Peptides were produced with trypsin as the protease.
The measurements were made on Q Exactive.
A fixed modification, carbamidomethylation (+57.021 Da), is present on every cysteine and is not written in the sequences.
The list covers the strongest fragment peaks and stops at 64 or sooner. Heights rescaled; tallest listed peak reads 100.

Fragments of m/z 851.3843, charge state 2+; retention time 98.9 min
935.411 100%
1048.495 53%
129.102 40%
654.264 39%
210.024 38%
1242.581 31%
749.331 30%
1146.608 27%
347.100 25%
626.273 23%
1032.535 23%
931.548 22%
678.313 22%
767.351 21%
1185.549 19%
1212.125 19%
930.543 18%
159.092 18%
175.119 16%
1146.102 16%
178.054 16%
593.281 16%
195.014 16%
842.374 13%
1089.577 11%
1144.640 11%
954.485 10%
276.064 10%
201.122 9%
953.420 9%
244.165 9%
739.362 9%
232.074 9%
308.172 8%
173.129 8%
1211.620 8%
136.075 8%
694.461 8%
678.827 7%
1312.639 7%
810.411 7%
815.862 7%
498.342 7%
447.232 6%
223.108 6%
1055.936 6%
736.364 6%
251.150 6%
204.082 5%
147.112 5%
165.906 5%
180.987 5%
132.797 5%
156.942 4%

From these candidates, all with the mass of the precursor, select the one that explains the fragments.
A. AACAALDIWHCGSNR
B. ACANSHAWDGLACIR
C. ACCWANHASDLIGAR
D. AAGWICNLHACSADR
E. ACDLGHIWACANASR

(E)
Per candidate, the matched b and y ions number 2 for A, 3 for B, 3 for C, 2 for D and 14 for E.

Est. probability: 99%
Explained peaks: imm W 159.09, y1 175.12, a2 204.08, b2 232.07, int HI 251.15, int CD 276.06, int LGH 308.17, b3 347.10, y4 447.23, y10(2+) 593.28, a6 626.27, b6 654.26, y7 749.33, b7 767.35, y14(2+) 815.86, prec-H2O(2+) 842.37, y8 935.41, b8 953.42, y9 1048.50, y10 1185.55, y11 1242.58